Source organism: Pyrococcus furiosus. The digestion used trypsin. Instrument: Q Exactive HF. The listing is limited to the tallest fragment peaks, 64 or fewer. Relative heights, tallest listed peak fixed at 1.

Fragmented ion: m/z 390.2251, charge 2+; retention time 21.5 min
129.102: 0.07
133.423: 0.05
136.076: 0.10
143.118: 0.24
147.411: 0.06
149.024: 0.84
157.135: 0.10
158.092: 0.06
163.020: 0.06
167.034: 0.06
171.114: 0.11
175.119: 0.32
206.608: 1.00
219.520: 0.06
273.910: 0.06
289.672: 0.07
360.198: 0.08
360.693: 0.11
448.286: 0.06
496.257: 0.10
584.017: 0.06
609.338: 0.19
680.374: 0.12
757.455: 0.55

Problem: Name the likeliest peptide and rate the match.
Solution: VALTYGR
Confidence: confident

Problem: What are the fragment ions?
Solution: y1 +R at 175.119, y4 +TYG at 496.257, y5 +L at 609.338, y6 +A at 680.374, b2 +VA at 171.114, y1-17 at 158.092, a2 at 143.118, imm. Y at 136.076

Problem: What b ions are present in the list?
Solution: b2.

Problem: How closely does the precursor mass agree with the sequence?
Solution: Taking 390.2241 as the calculated m/z, the error equals +2.4 ppm.